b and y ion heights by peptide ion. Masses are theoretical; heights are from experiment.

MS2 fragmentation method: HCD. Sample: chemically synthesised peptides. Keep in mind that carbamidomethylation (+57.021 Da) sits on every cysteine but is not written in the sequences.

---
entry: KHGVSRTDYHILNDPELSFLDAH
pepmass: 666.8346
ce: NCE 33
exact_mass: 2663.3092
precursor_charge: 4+
mass_to_charge: [156.077, 591.294, 227.114, 546.278, 689.325, 818.913, 342.141, 647.836, 455.225, 602.293, 802.409, 514.756, 931.961, 266.161, 704.378, 540.939, 761.400, 1028.505, 394.532, 810.904, 578.629, 881.459, 667.318, 441.233, 621.643, 931.452, 522.765, 432.227, 228.116, 507.936, 867.440, 301.650, 469.921, 1044.522, 988.503, 345.166, 422.251, 1181.581, 688.348, 1032.019, 323.183, 659.338, 509.283, 401.708, 665.384, 800.392]
rel_int: [100, 72, 46, 45, 45, 43, 39, 33, 31, 25, 22, 16, 15, 12, 11, 11, 9, 8, 8, 7, 6, 6, 5, 5, 5, 4, 4, 4, 4, 4, 3, 3, 2, 2, 1, 1, 1, 1, 1, 1, 1, 1, 1, 1, 1, 1]
annotation: ["y1", "b10²⁺", "y2", "b14³⁺", "y6", "b14²⁺", "y3", "b11²⁺", "y4", "y5", "y7", "y9²⁺", "b16²⁺", "b2", "b12²⁺", "y14³⁺", "b13²⁺", "y9", "b10³⁺", "y14²⁺", "b15³⁺", "b8", "y17³⁺", "b8²⁺", "b16³⁺", "y8", "b9²⁺", "b11³⁺", "y4²⁺", "b13³⁺", "b15²⁺", "y5²⁺", "b12³⁺", "b9", "b17²⁺", "y6²⁺", "b4", "b10", "b18³⁺", "b18²⁺", "b3", "b17³⁺", "b5", "y7²⁺", "b6", "y21³⁺"]

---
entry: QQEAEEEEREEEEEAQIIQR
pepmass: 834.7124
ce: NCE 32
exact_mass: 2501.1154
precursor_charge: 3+
mass_to_charge: [1123.506, 958.945, 1058.985, 1023.467, 175.119, 829.903, 728.441, 416.262, 894.424, 657.404, 529.346, 765.381, 986.527, 857.484, 1244.612, 257.124]
rel_int: [100, 96, 84, 83, 53, 51, 39, 35, 34, 33, 31, 25, 25, 24, 22, 19]
annotation: ["y18²⁺", "y15²⁺", "y17²⁺", "y16²⁺", "y1", "y13²⁺", "y6", "y3", "y14²⁺", "y5", "y4", "y12²⁺", "y8", "y7", "y10", "b2"]

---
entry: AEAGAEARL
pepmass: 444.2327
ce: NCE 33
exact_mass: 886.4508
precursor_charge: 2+
mass_to_charge: [687.378, 201.087, 616.341, 359.240, 488.283, 559.320, 132.102, 329.146, 816.421, 272.124, 288.203, 280.164]
rel_int: [100, 57, 54, 21, 19, 15, 9, 5, 4, 4, 2, 2]
annotation: ["y7", "b2", "y6", "y3", "y4", "y5", "y1", "b4", "y8", "b3", "y2", "y5²⁺"]

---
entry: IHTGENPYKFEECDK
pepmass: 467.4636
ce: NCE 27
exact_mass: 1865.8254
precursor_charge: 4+
mass_to_charge: [608.271, 405.850, 559.745, 538.262, 251.150, 827.324, 652.305, 147.113, 478.213, 680.256, 955.419, 422.170, 551.213, 409.219, 352.198, 269.635, 1118.482, 326.656, 665.293, 414.166, 262.140, 456.714]
rel_int: [100, 64, 31, 31, 20, 18, 15, 12, 11, 9, 9, 9, 9, 8, 7, 6, 4, 3, 2, 2, 2, 1]
annotation: ["y9²⁺", "y9³⁺", "y8²⁺", "b5", "b2", "y6", "b6", "y1", "y7²⁺", "y5", "y7", "y3", "y4", "b4", "b3", "b5²⁺", "y8", "b6²⁺", "y10²⁺", "y6²⁺", "y2", "b8²⁺"]

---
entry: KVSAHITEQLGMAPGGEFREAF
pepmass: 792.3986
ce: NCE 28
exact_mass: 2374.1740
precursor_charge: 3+
mass_to_charge: [1009.474, 505.241, 582.822, 648.342, 912.421, 683.861, 497.769, 1080.511, 554.311, 540.759, 166.086, 855.400, 669.336, 1268.573, 1164.637, 1366.715, 994.532, 866.473, 1295.678, 636.383, 523.299, 1124.047, 1211.551, 1107.616, 433.740, 1105.555, 927.464, 798.378, 237.123]
rel_int: [100, 72, 43, 21, 19, 19, 17, 14, 10, 9, 9, 8, 7, 7, 7, 7, 6, 5, 4, 4, 4, 3, 3, 3, 2, 2, 2, 2, 1]
annotation: ["y9", "y9²⁺", "b11²⁺", "b12²⁺", "y8", "b13²⁺", "b9²⁺", "y10", "b10²⁺", "y10²⁺", "y1", "y7", "y5", "y12", "b11", "b13", "b9", "b8", "b12", "b6", "b5", "y21²⁺", "y11", "b10", "b8²⁺", "b21²⁺", "b18²⁺", "y6", "y2"]

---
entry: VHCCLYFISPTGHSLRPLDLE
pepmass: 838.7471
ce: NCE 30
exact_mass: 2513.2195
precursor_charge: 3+
mass_to_charge: [237.135, 1334.706, 1421.738, 942.525, 667.857, 980.412, 833.343, 711.373, 397.165, 670.280, 1136.606, 1139.553, 1237.654, 1079.584, 1534.822, 586.308, 1093.496, 855.493, 742.409, 148.060, 540.296, 841.449, 1681.891, 1180.528, 557.196, 979.523, 1059.538, 490.710, 417.175, 1844.954, 568.807, 767.915, 922.981, 1127.548, 261.145]
rel_int: [100, 61, 51, 39, 38, 36, 35, 30, 26, 22, 20, 17, 17, 14, 14, 12, 12, 12, 11, 11, 11, 9, 9, 8, 8, 6, 6, 6, 5, 4, 4, 4, 4, 3, 3]
annotation: ["b2", "y12", "y13", "y8", "y12²⁺", "b7", "b6", "y13²⁺", "b3", "b5", "y10", "y19²⁺", "y11", "y9", "y14", "y5", "b8", "y7", "y6", "y1", "y9²⁺", "y15²⁺", "y15", "b9", "b4", "y17²⁺", "y18²⁺", "b7²⁺", "b6²⁺", "y16", "y10²⁺", "y14²⁺", "y16²⁺", "b19²⁺", "y2"]

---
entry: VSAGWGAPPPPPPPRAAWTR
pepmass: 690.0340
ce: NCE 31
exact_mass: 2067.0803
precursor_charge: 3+
mass_to_charge: [720.399, 623.346, 784.428, 671.873, 755.917, 574.820, 920.462, 629.304, 526.293, 877.468, 1245.685, 905.979, 175.119, 1148.632, 1211.621, 501.246, 315.166, 187.108, 985.013, 258.145]
rel_int: [100, 36, 34, 31, 10, 8, 6, 5, 4, 4, 4, 4, 4, 3, 2, 1, 1, 1, 1, 1]
annotation: ["y13²⁺", "y11²⁺", "y15²⁺", "y12²⁺", "y14²⁺", "y10²⁺", "b10", "b7", "y9²⁺", "y16²⁺", "y11", "y17²⁺", "y1", "y10", "b13", "b5", "b4", "b2", "y19²⁺", "b3"]